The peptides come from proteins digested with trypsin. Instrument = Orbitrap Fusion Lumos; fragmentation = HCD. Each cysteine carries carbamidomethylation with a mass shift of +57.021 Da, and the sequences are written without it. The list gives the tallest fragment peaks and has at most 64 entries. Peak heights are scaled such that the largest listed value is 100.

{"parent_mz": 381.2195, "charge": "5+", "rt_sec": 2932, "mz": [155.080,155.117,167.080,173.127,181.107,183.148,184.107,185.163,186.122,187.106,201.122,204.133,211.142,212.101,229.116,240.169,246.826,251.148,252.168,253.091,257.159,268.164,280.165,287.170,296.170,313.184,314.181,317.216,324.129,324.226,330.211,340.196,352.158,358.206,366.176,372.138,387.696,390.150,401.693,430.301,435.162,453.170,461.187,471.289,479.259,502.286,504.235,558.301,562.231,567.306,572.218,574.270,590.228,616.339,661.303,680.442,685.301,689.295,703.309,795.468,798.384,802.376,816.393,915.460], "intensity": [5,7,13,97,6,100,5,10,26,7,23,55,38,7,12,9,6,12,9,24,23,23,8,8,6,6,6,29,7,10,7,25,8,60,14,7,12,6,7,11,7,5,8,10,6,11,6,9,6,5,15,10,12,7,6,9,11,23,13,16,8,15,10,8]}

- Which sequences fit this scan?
  KGTAISLVEAHDHLLLGK (99%)

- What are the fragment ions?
  b2 186.122; y2-NH3 187.106; y2 204.133; b3 287.170; y3 317.216; internal AHD 324.129; a4 330.211; b4-H2O 340.196; b4 358.206; internal DHL 366.176; internal HDH 390.150; y4 430.301; internal EAHD 453.170; internal AHDH 461.187; b5 471.289; internal DHLL 479.259; y9 2+ 502.286; y11 2+ 616.339; y6 680.442; y7 795.468

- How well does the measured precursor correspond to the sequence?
  With a calculated m/z of 381.2220, the error comes to -6.5 ppm.

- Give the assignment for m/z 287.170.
  The ion b3 gives the peak at m/z 287.170; it corresponds to the first 3 residues (KGT), charge 1+.